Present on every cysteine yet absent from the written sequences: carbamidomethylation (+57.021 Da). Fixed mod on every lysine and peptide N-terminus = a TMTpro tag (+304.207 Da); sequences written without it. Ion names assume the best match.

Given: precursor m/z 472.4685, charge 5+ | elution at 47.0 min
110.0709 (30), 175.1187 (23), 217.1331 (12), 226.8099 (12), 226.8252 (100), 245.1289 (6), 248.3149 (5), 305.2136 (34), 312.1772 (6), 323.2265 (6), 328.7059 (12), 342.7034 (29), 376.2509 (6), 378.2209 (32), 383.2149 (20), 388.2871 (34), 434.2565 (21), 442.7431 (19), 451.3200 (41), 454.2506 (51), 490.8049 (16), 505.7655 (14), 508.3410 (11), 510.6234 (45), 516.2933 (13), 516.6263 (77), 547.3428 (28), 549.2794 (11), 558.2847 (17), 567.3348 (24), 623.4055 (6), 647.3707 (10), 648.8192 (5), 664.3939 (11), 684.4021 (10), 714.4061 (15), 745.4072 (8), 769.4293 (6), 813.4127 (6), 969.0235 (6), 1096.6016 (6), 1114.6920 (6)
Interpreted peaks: 175.1187 y1; 312.1772 y2; 383.2149 y3; 454.2506 y4; 567.3348 y5; 714.4061 y6; 434.2565 b1; 547.3428 b2; 684.4021 b3; 342.7034 b3^2+; 378.2209 b4^2+; 442.7431 b5^2+; 558.2847 b8^2+; 516.6263 b9^3+; 505.7655 b7-H2O^2+; 549.2794 b8-H2O^2+; 217.1331 int PF-CO; 245.1289 int PF; 664.3939 int SGSK; 110.0709 H immonium; 305.2136 cleaved tag
Top hit: EIHAESGSKPFIAAHR 99%
Modifications: only the fixed ones
Chemical formula: C93[13C]14H170N26[15N]4O29
Share of listed intensity explained: 57%
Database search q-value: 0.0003
Precursor neutral mass: 2357.306 Da

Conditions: The sample was obtained from Bdellovibrio bacteriovorus HD100. Digest: trypsin. Measured on Orbitrap Fusion Lumos.